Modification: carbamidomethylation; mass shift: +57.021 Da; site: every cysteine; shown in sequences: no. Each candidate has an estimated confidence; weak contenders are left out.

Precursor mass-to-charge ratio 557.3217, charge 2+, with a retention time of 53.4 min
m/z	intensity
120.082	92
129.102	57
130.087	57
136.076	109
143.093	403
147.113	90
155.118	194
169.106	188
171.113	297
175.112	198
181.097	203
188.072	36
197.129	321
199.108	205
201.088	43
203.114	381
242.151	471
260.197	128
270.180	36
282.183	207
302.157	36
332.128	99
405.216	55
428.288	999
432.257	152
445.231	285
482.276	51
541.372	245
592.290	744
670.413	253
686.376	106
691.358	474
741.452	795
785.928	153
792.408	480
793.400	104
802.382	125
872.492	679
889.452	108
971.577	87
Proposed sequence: AAVMAELPALK (confidence 99%)
Formula: C50H88N12O14S
Precursor error: +2.2 ppm
Cleavages seen: 7 of 10
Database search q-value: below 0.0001
Taxon: Brucella abortus
Neutral mass: 1112.629 Da
Residues whose order the peaks leave open: A1-V3, P8-A9
Ion assignments:
120.082	92	none
129.102	57	y1-H2O
130.087	57	y1-NH3
136.076	109	none
143.093	403	none
147.113	90	y1
155.118	194	none
169.106	188	none
171.113	297	none
175.112	198	none
181.097	203	none
188.072	36	none
197.129	321	none
199.108	205	none
201.088	43	none
203.114	381	none
242.151	471	b3
260.197	128	y2
270.180	36	none
282.183	207	int(LPA)
302.157	36	none
332.128	99	int(MAE)
405.216	55	none
428.288	999	y4
432.257	152	none
445.231	285	none
482.276	51	none
541.372	245	y5
592.290	744	none
670.413	253	y6
686.376	106	none
691.358	474	none
741.452	795	y7
785.928	153	none
792.408	480	none
793.400	104	none
802.382	125	none
872.492	679	y8
889.452	108	none
971.577	87	none

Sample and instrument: Sample: Brucella abortus. Recorded for this sample: strain: 104-M; material: cells. Proteins were cut into peptides with trypsin. What were the spectra measured on? Q Exactive.